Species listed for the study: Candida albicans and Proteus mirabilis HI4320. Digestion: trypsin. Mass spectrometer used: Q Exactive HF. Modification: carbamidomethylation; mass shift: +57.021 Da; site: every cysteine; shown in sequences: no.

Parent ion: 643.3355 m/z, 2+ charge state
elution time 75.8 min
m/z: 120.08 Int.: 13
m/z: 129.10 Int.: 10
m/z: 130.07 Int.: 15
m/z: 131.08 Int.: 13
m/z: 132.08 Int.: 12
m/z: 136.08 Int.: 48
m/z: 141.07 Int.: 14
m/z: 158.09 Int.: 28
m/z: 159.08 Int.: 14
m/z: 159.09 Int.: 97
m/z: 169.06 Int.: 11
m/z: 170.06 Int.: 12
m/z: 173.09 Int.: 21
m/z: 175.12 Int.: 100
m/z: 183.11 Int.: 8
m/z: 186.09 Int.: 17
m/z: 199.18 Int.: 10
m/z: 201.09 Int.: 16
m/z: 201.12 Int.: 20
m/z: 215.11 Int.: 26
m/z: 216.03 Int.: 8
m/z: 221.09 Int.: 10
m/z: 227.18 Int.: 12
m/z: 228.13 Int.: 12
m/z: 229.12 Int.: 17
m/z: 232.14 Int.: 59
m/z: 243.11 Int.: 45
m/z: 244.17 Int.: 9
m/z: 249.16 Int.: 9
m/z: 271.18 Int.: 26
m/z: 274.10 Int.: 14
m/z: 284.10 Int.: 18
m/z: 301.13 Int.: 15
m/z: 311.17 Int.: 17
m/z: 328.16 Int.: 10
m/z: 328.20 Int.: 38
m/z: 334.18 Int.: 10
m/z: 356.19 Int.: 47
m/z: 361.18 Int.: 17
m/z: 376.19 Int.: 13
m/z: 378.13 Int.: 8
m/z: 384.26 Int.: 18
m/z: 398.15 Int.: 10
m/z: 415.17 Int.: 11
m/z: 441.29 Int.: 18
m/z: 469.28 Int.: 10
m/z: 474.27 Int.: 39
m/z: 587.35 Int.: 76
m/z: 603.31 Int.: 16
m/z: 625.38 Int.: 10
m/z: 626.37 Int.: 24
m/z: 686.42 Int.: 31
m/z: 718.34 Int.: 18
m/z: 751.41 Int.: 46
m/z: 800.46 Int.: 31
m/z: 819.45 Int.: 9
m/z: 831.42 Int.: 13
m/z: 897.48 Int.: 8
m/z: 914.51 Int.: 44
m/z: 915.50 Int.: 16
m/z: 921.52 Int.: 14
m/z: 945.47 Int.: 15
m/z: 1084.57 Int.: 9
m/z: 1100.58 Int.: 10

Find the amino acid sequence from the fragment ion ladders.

Since the precursor at m/z 643.3355 has charge 2+, its neutral mass is 1284.656 Da.

y-ion series, C-terminus onward, starting at 19.018 (water plus a proton):
y1 175.12: +156.10 = R
y2 232.14: +57.02 = G
y3 361.18: +129.04 = E
y4 474.27: +113.09 = L/I
y5 587.35: +113.08 = L/I
y6 686.42: +99.07 = V
y7 800.46: +114.04 = N
y8 914.51: +114.05 = N
y9 1100.58: +186.07 = W
Remaining mass between the last y ion and MH+: 185.08 = a gap, perhaps A + N, or G + Q

From these steps alone: <gap 185.08>WNNVLLEGR. Mass does not tell L from I, so L stands for either.

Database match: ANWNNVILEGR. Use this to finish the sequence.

185.08 = AN (calculated 185.080)
Calculated mass 1284.657 Da; observed 1284.656 Da.

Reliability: firm
Interpreted peaks:
158.09: a2
159.09: immonium W
169.06: b2-NH3
175.12: y1
186.09: b2
199.18: internal IL-CO
215.11: y2-NH3
227.18: internal IL
232.14: y2
301.13: internal NW
328.16: internal NNV
361.18: y3
415.17: internal NWN
474.27: y4
587.35: y5
686.42: y6
800.46: y7
897.48: y8-NH3
914.51: y8
1100.58: y9
Looks chimeric with: AEYGIYIVGSGR [z=2] - b2 201.09, y4 376.19, y7 751.41, y9 921.52, y10 1084.57